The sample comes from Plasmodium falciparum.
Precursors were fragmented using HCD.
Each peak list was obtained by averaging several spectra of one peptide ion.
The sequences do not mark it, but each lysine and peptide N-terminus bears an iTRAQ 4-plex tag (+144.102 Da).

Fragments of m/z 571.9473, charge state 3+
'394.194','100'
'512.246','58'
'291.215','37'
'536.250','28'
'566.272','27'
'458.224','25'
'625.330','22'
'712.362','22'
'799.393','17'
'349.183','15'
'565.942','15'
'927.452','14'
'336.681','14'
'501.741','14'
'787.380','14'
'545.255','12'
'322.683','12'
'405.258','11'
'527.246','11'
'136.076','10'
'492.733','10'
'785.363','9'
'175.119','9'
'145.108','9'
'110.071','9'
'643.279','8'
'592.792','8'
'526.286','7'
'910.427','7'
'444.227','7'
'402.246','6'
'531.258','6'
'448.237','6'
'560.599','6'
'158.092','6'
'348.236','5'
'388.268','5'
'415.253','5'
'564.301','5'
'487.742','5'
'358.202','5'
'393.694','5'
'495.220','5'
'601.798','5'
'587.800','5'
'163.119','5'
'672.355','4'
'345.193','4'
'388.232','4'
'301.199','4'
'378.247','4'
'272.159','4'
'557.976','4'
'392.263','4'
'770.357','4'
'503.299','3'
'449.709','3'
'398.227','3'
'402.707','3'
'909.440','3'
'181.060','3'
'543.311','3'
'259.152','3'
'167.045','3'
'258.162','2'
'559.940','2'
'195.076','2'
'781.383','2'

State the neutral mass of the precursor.
Subtract 1.00728 from the m/z and multiply the result by 3: 1712.820 Da.

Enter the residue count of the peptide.
Peptide length = 13 residues.

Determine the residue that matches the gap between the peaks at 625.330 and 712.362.
A residue mass of 87.032, that of serine (S), matches the observed gap of 87.032.

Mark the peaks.
immonium Y: 136.076
intact tag: 145.108
y1-NH3: 158.092
y1: 175.119
b1: 259.152
b3++: 272.159
b4++: 336.681
y3: 349.183
b5++: 394.194
b2-NH3: 398.227
b2: 415.253
b6-NH3++: 449.709
b6++: 458.224
b7-H2O++: 492.733
y4-NH3: 495.220
b7++: 501.741
y4: 512.246
b3-NH3: 526.286
b8-H2O++: 536.250
b3: 543.311
b8++: 545.255
p-H2O+++: 565.942
p-NH3+++: 566.272
b9-H2O++: 592.792
b9++: 601.798
y5: 625.330
b4: 672.355
y6: 712.362
b12++: 770.357
y7-H2O: 781.383
b5: 787.380
y7: 799.393
y8-H2O: 909.440
y8-NH3: 910.427
y8: 927.452

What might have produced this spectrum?
NRQEDQSSIYSSR
Probability correct: 99%
Alternatives: -

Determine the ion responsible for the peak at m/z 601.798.
m/z 601.798 corresponds to b9++, i.e. the first 9 residues (NRQEDQSSI), charge 2+.

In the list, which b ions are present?
b1, b2, b3, b4, b5, b6, b7, b8, b9 and b12.